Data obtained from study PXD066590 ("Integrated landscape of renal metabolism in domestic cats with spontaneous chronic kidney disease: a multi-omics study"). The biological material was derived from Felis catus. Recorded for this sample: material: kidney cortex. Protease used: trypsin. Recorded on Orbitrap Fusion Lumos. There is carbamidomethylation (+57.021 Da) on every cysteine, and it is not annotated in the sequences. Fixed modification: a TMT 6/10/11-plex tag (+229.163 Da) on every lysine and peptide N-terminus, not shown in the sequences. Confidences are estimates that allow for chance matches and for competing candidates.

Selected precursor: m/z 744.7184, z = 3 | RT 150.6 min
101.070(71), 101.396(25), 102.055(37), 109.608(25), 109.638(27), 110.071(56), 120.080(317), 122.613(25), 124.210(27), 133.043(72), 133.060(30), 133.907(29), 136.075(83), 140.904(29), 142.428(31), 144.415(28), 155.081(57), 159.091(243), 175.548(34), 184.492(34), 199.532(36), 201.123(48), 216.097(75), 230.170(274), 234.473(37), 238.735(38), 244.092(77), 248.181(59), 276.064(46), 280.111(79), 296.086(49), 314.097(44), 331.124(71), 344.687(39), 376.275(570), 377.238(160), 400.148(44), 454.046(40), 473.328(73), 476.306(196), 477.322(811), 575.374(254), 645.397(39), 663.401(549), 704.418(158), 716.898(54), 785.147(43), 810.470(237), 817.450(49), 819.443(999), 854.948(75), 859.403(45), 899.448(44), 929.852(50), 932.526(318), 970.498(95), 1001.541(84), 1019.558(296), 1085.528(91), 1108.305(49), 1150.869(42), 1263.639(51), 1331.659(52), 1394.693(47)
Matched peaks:
376.275 y1
477.322 y2
663.401 y3
810.470 y4
970.498 y5
1085.528 y6
377.238 b1
476.306 b2
575.374 b3
704.418 b4
819.443 b5
932.526 b6
1019.558 b7
645.397 y3-H2O
1001.541 b7-H2O
201.123 internal LS
216.097 internal SQ
244.092 internal QD
276.064 internal DC
331.124 internal SQD
101.070 imm Q
102.055 imm E
120.080 imm F
133.043 imm C(cam)
159.091 imm W
230.170 tag ion
Match: FVVEDLSQDCFWTK, probability 99%
Modified residues: only the fixed ones
Molecular formula: C97[13C]8H156N20[15N]2O29S
Precursor error: -0.2 ppm
Bonds covered: 13 of 13
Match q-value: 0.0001
Protein match: Diaphanous related formin 1 (DIAPH1, A0ABI8AE15)
Location: 808-821
Organism: Felis catus
Neutral mass: 2231.133 Da